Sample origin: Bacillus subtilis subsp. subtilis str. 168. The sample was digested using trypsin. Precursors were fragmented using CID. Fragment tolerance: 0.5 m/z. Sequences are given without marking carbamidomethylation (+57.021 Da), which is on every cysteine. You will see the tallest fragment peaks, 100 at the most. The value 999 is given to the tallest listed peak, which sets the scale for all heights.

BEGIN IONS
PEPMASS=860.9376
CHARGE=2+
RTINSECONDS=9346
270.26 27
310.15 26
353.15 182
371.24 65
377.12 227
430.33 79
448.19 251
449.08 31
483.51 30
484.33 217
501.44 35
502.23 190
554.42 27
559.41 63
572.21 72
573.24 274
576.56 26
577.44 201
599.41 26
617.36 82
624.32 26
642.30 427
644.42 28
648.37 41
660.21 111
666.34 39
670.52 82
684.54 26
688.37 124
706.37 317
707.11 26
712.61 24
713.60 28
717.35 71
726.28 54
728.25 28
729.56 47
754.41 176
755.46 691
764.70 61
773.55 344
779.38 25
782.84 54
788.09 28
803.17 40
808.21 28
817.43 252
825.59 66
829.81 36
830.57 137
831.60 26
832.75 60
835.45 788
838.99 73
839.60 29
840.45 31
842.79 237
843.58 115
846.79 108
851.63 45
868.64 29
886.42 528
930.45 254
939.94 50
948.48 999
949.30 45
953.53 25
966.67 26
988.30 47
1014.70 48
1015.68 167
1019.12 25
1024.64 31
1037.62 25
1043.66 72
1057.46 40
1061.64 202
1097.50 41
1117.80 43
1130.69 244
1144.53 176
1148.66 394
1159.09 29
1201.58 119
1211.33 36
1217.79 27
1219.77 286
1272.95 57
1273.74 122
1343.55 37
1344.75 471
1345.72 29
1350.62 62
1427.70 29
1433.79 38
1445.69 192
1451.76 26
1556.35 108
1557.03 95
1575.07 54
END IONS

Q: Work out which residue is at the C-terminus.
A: K, that is, lysine.

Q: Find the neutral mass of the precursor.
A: 1719.861 Da, which is the difference m/z − 1.00728 multiplied by 2.

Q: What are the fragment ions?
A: {"y3 +TEK": 377.12, "y4 +A": 448.19, "y5 +E": 577.44, "y6 +E": 706.37, "y7 +E": 835.45, "y8 +I": 948.48, "y9 +L": 1061.64, "y10 +S": 1148.66, "y11 +A": 1219.77, "y12 +M": 1350.62, "y13 +T": 1451.76, "b2 +[+43.0058]-LL": 270.26, "b3 +T": 371.24, "b4 +M": 502.23, "b5 +A": 573.24, "b6 +S": 660.21, "b7 +L": 773.55, "b8 +I": 886.42, "b9 +E": 1015.68, "b10 +E": 1144.53, "b11 +E": 1273.74, "b12 +A": 1344.75, "b13 +T": 1445.69, "y4-H2O": 430.33, "y5-H2O": 559.41, "y6-H2O": 688.37, "y7-H2O": 817.43, "y8-H2O": 930.45, "y9-H2O": 1043.66, "y10-H2O": 1130.69, "y11-H2O": 1201.58, "y13-H2O": 1433.79, "b3-H2O": 353.15, "b4-H2O": 484.33, "b6-H2O": 642.30, "b7-H2O": 755.46, "b8-H2O": 868.64, "b13-H2O": 1427.70, "y4 13C": 449.08, "y8 13C": 949.30, "b12 13C": 1345.72}

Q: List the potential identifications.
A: [+43.0058]-LLTMASLIEEEATEK (90%)

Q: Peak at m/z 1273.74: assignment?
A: It is b11 at m/z 1273.74: the first 11 residues (LLTMASLIEEE), charge 1+.

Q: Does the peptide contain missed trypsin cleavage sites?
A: None present.